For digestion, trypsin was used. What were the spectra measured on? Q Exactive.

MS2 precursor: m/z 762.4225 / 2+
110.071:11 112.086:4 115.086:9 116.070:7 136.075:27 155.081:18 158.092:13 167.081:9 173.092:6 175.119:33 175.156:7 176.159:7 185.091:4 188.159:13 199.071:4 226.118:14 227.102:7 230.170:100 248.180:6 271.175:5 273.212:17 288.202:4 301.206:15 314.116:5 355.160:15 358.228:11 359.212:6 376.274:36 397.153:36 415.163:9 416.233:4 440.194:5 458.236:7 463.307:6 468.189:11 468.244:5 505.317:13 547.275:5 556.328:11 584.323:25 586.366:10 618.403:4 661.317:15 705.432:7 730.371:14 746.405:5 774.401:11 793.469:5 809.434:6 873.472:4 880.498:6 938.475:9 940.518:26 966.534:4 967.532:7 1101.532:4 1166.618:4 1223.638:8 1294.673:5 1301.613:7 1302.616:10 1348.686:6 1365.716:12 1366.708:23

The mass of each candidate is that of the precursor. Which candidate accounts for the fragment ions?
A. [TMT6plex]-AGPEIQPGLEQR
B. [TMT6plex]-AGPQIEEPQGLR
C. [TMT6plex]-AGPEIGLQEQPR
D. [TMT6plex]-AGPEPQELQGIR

Result: D, [TMT6plex]-AGPEPQELQGIR. The number of matched b and y ions is 7 for A, 6 for B, 7 for C and 11 for D.

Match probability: 99%
Marked peaks: 175.119 = y1 +R; 288.202 = y2 +I; 586.366 = y5 +LQG; 940.518 = y8 +PQE; 1166.618 = y10 +PE; 1223.638 = y11 +G; 301.206 = b1 +[TMT6plex]-A; 358.228 = b2 +G; 584.323 = b4 +PE; 809.434 = b6 +PQ; 938.475 = b7 +E; 158.092 = y1-NH3; 271.175 = y2-NH3; 273.212 = a1; 556.328 = a4; 355.160 = EPQ internal; 468.244 = PQEL internal; 112.086 = immonium R-NH3; 230.170 = intact tag